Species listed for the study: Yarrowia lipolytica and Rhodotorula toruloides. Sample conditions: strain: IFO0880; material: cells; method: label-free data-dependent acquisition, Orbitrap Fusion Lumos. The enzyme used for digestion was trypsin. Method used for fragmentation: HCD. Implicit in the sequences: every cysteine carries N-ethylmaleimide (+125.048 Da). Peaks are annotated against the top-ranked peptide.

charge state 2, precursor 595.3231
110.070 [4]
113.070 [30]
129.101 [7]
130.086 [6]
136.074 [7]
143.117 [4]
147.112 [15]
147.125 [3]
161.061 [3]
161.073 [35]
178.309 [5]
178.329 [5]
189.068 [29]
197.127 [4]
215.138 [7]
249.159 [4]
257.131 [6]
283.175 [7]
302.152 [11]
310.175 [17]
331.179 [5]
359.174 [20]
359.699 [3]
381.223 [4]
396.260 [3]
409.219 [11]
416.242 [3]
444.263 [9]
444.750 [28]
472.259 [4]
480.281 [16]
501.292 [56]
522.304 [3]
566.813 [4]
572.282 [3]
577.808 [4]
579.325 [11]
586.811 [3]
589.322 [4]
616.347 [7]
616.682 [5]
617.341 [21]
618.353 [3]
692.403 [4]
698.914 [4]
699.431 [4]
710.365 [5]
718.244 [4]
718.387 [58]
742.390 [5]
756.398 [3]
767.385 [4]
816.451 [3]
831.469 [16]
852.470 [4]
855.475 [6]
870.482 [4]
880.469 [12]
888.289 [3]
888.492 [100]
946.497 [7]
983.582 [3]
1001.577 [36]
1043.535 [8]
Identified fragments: 147.11 y1+ +K | 310.18 y2+ +Y | 480.28 y4+ +GI | 617.34 y5+ +H | 718.39 y6+ +T | 359.70 y6++ | 831.47 y7+ +I | 416.24 y7++ | 888.49 y8+ +G | 444.75 y8++ | 1001.58 y9+ +L | 501.29 y9++ | 566.81 y10++ +M | 189.07 b2+ +GM | 302.15 b3+ +L | 359.17 b4+ +G | 472.26 b5+ +I | 710.37 b7+ +TH | 767.39 b8+ +G | 880.47 b9+ +I | 1043.54 b10+ +Y | 129.10 y1-H2O+ | 130.09 y1-NH3+ | 870.48 y8-H2O+ | 161.07 a2+ | 331.18 a4+ | 444.26 a5+ | 852.47 a9+ | 586.81 precursor-NH3++ | 197.13 internal IT-H2O | 215.14 internal IT | 409.22 internal GITH | 110.07 imm. H | 136.07 imm. Y
Best hit: GMLGITHGIYK [99%]
Mods: none
Chemical formula: C54H88N14O14S
Mass error: -0.7 ppm
Matched intensity: 78%
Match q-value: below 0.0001
Residues whose order the peaks leave open: none